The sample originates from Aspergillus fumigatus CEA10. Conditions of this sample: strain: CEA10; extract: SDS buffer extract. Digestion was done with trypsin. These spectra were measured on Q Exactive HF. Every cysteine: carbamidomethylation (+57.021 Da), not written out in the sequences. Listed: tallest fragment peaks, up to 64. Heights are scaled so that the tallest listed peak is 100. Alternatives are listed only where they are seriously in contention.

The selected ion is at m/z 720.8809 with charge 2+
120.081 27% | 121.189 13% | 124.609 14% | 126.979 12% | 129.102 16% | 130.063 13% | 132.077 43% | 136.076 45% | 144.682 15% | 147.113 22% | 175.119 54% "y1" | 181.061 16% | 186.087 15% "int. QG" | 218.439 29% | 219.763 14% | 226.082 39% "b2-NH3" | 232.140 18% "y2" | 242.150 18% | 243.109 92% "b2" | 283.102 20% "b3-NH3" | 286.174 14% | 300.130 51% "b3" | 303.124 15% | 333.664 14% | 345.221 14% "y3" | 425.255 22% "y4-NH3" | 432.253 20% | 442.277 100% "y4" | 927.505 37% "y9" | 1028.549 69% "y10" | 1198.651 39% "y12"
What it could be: {"NQGITGSNNIPLGR": 0.99}
Chemical formula: C59H101N21O21 | Explained intensity: 61% | Protein match: Branchpoint-bridging protein (bbp, Q4WXV6) | Residues: 5-18 | Species: Aspergillus fumigatus